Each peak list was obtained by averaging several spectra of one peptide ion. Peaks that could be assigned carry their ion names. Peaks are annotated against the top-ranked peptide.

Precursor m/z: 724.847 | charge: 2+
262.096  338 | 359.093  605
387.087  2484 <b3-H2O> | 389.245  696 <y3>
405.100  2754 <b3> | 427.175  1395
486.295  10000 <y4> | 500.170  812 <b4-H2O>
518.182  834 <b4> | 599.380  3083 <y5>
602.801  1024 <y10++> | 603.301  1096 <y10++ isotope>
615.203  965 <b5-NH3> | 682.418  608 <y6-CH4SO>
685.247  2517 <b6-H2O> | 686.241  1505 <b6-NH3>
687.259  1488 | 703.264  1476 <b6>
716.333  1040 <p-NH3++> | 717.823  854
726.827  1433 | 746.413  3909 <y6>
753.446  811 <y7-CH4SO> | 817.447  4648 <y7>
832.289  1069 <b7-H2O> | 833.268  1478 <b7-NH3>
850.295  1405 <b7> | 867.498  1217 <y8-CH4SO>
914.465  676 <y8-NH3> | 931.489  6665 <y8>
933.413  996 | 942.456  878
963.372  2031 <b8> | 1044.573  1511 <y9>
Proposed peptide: EDC(+57.02)LNAM(+15.99)IPTIR [0.99]
Intensity explained: 88%

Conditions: The analysed material came from Zea mays. Fragmentation was done with CID.